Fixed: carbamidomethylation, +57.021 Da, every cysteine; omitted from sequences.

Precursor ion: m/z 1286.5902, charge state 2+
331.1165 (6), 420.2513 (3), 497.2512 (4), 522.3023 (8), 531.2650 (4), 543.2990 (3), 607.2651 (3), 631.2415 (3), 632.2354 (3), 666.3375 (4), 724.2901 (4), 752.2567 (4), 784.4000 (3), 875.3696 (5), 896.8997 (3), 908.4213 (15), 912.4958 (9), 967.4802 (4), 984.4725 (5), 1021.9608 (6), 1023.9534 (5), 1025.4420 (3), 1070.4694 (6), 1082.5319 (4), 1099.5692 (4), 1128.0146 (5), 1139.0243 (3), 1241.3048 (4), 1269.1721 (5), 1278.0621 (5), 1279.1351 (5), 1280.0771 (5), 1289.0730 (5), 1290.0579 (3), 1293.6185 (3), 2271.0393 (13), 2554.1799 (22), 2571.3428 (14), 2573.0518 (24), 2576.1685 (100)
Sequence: GMIIDSYGADSNYSGEKFDSFLR
Conf.: fairly high, 90%
Chemical formula: C113H166N28O39S
Theoretical neutral mass: 2571.1588 Da
Precursor mass error: +2.8 ppm
Matched intensity: 18%
Bond coverage: 6 of 22
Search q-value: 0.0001
Precursor neutral mass: 2571.166 Da
Order not fixed by the main ion series: G1-I3, I4-D5, S6-A9, D10-E16, F18-D19, S20-R23
What each peak is:
m/z 908.4213: b9
m/z 2271.0393: y20
m/z 912.4958: y7
m/z 522.3023: y4
m/z 1070.4694: y19-H2O++
m/z 1021.9608: y18++
m/z 784.4000: y6

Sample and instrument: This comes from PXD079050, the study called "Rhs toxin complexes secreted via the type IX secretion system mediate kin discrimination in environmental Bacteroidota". The sample is from Chryseobacterium nematophagum. The proteins were cleaved with trypsin. The mass spectrometer was timsTOF HT.